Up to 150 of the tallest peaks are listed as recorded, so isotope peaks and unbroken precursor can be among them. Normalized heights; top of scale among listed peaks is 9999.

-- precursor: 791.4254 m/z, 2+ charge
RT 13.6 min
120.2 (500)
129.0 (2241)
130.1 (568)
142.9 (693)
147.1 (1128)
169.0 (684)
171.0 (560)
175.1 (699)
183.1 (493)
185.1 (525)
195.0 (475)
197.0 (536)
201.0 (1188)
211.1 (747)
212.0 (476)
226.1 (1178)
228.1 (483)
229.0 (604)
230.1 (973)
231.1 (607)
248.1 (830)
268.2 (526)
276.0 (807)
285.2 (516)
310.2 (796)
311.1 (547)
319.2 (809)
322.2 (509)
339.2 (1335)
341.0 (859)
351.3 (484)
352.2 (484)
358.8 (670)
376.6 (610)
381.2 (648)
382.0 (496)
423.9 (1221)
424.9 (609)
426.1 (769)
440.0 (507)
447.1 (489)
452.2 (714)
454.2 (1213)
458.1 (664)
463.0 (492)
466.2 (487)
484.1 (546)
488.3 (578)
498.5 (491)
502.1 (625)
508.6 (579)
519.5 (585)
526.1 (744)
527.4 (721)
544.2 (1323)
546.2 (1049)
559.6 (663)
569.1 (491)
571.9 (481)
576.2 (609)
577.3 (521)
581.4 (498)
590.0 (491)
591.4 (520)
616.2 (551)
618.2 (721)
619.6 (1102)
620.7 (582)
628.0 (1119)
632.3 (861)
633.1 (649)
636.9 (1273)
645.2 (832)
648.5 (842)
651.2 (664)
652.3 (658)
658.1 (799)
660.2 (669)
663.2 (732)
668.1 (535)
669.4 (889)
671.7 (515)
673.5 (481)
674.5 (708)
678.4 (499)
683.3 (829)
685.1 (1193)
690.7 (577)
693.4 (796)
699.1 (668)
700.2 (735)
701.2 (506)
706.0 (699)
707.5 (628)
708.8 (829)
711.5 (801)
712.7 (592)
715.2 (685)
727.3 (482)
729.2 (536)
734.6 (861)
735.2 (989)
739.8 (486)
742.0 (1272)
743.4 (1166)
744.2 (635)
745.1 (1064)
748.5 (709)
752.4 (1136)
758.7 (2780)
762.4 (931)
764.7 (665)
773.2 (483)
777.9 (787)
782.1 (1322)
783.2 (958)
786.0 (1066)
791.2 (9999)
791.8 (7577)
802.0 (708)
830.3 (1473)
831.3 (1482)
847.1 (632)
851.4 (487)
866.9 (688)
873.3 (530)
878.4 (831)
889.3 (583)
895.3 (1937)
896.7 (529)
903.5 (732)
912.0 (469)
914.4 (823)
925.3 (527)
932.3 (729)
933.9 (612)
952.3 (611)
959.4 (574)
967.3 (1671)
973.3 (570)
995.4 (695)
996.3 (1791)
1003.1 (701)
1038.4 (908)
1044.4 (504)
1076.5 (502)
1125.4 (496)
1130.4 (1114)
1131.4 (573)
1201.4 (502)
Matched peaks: 129.0 = y1-18, 147.1 = y1, 183.1 = a2, 211.1 = b2, 248.1 = y2, 310.2 = b3, 319.2 = y3, 381.2 = b4, 447.1 = y4, 452.2 = b5, 544.2 = y5, 636.9 = y12(2+), 729.2 = y7, 752.4 = b7, 782.1 = parent-18(2+), 830.3 = y8, 967.3 = y9, 1038.4 = b10, 1130.4 = y10, 1131.4 = y10+i
Candidates, best first:
1. LPVAAYHTANPQATK, very high, 99%
Mods: none; Share of listed intensity explained: 15%; Backbone bonds with an ion: 12 of 14; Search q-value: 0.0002; From protein: Protein MBD-R2 (MBD-R2, Q9VGA4); Location: 987-1001; Observed mass: 1580.836 Da

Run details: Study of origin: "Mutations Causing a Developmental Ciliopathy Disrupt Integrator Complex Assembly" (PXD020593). Species listed for the study: Drosophila melanogaster and Homo sapiens. Experimental condition: strain: S2. The peptides come from proteins digested with trypsin. MS used: Orbitrap Fusion. Expect fragment mass errors of up to 0.5 m/z.